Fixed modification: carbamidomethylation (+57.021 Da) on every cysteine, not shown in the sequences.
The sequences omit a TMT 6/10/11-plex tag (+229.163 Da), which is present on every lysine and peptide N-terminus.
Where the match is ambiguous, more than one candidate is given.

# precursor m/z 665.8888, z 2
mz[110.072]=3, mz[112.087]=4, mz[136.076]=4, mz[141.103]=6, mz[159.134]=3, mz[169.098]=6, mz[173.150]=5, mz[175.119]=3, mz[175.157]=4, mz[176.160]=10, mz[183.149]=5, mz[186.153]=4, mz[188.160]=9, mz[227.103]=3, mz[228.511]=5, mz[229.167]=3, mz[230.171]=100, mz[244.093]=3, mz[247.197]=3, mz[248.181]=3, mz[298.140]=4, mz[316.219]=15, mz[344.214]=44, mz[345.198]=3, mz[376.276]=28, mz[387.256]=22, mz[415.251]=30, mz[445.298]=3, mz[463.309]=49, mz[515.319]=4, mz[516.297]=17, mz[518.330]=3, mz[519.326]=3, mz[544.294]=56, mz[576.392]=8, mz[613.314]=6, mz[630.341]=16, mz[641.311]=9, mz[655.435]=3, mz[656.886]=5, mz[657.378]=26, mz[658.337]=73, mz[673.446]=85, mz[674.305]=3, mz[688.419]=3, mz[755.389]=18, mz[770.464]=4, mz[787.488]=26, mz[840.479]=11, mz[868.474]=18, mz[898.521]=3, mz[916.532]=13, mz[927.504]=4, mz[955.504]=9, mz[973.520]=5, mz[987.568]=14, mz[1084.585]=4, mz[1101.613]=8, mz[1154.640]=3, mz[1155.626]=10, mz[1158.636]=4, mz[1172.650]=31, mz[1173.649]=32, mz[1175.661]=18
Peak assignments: 230.17 whole tag, 244.09 internal EN, 316.22 a1, 344.21 b1, 376.28 y1, 387.26 a2, 415.25 b2, 445.30 y2-H2O, 463.31 y2, 516.30 a3, 544.29 b3, 576.39 y3, 630.34 a4, 641.31 b4-NH3, 655.44 y4-H2O, 656.89 p-H2O 2+, 657.38 p-NH3 2+, 658.34 b4, 673.45 y4, 755.39 b5, 770.46 y5-NH3, 787.49 y5, 840.48 a6, 868.47 b6, 898.52 y6-H2O, 916.53 y6, 955.50 b7, 987.57 y7
Best hit: NAENPISK
Confidence: 99%
Monoisotopic mass: 1329.7658 Da
Precursor error: -2.1 ppm
Cleavages seen: 7 of 7
Source protein: Vacuolar transporter chaperone complex subunit 4 (VTC4, P47075)
Residues: 567-574
Taxon: Saccharomyces cerevisiae
Observed mass: 1329.763 Da
Order taken from the database: none

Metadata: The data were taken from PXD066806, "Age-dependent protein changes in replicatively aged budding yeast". organism=Saccharomyces cerevisiae. Sample details: strain: BY4743 (diploid); material: isolated nuclei. Proteins were subjected to digestion with trypsin. For these measurements the instrument was Q Exactive.